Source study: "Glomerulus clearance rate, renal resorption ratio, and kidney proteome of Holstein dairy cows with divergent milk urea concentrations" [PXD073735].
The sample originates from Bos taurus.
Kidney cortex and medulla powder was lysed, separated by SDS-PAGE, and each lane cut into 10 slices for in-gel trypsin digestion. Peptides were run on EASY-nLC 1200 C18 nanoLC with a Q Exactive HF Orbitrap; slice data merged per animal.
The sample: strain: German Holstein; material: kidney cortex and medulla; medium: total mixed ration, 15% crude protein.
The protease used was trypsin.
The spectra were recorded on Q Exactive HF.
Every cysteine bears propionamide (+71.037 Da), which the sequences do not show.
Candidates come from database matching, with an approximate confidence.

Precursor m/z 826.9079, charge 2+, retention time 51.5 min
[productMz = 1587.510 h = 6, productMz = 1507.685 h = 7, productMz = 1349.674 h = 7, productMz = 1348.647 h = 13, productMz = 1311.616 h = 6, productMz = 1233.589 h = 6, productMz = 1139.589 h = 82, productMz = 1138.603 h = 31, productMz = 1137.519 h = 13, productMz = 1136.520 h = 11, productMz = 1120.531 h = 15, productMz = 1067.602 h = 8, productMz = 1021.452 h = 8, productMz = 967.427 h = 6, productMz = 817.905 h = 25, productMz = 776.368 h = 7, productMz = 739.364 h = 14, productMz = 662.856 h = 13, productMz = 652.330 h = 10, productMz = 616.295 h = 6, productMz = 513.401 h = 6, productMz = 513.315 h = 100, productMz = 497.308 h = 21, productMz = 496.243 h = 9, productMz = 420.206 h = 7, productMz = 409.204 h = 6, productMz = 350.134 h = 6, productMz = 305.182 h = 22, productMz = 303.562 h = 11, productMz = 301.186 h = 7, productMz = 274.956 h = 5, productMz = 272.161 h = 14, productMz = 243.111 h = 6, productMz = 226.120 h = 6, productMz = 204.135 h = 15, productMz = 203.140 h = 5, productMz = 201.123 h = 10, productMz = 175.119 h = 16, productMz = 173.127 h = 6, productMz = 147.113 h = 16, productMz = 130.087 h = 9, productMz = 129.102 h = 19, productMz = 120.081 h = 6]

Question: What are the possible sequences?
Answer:
  EFDRLDSSAVLDTGK (0.99)

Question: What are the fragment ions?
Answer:
120.081 → Imm-F
129.102 → y1-H2O
130.087 → y1-NH3
147.113 → y1
204.135 → y2
305.182 → y3
420.206 → y4
776.368 → b6
817.905 → parent-H2O++
1021.452 → b9
1120.531 → b10
1233.589 → b11
1348.647 → b12